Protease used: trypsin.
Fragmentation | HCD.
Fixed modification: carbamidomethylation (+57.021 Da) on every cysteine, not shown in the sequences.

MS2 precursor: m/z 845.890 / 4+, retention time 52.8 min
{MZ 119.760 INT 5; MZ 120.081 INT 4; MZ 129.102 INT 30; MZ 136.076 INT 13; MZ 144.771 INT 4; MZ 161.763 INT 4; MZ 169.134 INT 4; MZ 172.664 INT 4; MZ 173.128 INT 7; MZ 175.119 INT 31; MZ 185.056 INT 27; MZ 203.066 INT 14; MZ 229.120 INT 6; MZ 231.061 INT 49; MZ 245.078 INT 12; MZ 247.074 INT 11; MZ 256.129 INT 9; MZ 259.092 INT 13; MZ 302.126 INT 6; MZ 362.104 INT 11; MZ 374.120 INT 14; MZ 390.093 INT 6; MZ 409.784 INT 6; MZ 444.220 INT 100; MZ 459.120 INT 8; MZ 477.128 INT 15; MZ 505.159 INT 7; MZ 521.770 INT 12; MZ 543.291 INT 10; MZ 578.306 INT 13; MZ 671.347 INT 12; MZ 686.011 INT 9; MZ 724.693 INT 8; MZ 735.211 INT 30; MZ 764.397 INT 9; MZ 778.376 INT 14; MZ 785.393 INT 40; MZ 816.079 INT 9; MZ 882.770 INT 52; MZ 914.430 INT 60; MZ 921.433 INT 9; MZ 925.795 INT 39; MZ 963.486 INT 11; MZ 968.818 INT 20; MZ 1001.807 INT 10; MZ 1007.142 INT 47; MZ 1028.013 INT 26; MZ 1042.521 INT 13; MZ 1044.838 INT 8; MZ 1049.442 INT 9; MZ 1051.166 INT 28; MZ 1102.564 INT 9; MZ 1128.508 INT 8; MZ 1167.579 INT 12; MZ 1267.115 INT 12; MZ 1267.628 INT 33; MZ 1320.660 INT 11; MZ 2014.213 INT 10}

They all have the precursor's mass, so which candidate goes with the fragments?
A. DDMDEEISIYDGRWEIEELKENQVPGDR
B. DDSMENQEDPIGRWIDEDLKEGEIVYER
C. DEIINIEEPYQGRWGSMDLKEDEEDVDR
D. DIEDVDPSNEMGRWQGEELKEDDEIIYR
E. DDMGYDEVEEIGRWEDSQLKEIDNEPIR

Chosen: A (DDMDEEISIYDGRWEIEELKENQVPGDR). b and y ion matches: 21 for A, 2 for B, 2 for C, 2 for D and 4 for E.

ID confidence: confident, 99%
Annotated peaks: 444.220 y4, 914.430 y8, 882.770 y22^3+, 231.061 b2, 1007.142 y25^3+, 785.393 y7, 925.795 y23^3+, 1267.628 y11-17, 175.119 y1, 735.211 b6, 1028.013 y17^2+, 968.818 y24^3+, 477.128 b4, 374.120 int. DEE, 203.066 a2, 778.376 y19^3+, 259.092 int. EE, 1042.521 y9, 136.076 Imm-Y, 578.306 y10^2+, 1267.115 y21^2+, 671.347 y6, 521.770 y9^2+, 245.078 int. DE, 362.104 b3, 247.074 int. DM, 543.291 y5, 816.079 y20^3+, 459.120 b4-18, 505.159 int. MDEE